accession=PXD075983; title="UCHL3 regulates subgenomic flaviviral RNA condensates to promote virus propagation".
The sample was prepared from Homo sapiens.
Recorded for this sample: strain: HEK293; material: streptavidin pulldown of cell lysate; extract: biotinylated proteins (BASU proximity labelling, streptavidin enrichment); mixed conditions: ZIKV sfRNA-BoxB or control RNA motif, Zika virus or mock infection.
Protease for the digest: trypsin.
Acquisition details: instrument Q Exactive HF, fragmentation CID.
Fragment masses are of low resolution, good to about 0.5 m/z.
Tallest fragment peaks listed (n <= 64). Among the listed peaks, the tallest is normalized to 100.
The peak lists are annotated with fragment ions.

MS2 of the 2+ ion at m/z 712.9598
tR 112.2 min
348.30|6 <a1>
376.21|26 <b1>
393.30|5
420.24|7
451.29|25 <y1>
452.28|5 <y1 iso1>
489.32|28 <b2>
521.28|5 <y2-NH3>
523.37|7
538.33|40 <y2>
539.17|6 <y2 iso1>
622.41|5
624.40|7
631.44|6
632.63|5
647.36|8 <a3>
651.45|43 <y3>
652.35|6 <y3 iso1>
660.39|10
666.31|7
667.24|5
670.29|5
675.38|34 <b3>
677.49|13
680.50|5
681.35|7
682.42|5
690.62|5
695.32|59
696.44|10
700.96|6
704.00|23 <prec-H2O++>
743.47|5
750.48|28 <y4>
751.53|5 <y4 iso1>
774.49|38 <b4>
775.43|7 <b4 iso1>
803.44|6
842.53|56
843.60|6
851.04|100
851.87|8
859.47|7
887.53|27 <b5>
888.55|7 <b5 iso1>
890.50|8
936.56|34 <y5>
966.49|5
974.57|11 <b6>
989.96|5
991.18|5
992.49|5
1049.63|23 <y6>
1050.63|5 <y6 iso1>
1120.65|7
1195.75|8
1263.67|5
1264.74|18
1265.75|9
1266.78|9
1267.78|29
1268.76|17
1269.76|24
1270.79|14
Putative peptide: (tmtpro)-ALWVISK(tmtpro)
How sure: 0.99
Modifications: a TMTpro tag on the N-terminus and a TMTpro tag on K7; Theoretical neutral mass: 1423.9048 Da; Mass error: +0.2 ppm; Bonds covered: 6 of 6; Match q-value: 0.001; Taxon: Homo sapiens; Precursor neutral mass: 1423.905 Da